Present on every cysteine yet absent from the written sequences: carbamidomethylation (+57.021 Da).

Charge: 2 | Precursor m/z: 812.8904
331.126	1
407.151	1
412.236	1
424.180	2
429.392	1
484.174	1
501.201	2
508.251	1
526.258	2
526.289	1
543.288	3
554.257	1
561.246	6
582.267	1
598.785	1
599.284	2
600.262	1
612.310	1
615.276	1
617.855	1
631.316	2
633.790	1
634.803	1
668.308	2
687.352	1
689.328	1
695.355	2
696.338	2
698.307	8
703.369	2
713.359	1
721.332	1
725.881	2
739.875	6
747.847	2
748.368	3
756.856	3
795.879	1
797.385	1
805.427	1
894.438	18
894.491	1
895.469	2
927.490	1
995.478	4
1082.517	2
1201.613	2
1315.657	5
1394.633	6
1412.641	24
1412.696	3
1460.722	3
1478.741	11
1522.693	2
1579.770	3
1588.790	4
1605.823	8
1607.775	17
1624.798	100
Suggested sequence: IVSENSTPVHHNYQ
Est. probability: 50%
Runners-up: LVSENSTPVHHNYQ (confidence 50%)
I/L variants: identical fragment masses.
Fragment matches (best match): 424.180 y3, 561.246 y4, 698.307 y5, 797.385 y6, 894.438 y7, 995.478 y8, 1082.517 y9, 598.785 y10++, 1412.641 y12, 543.288 b5, 927.490 b9, 1201.613 b11, 1315.657 b12, 1478.741 b13, 739.875 b13++, 1394.633 y12-H2O, 747.847 y13-NH3++, 526.258 b5-NH3, 612.310 b6-H2O, 713.359 b7-H2O, 1460.722 b13-H2O, 1624.798 precursor, 748.368 internal PVHHNY, 599.284 y10++ isotope

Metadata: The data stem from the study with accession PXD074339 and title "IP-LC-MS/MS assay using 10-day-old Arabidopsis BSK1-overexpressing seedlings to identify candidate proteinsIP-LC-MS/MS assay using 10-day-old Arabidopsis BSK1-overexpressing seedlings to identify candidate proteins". Sample: Arabidopsis thaliana. Digestion was done with trypsin. Acquired on timsTOF Pro with CID.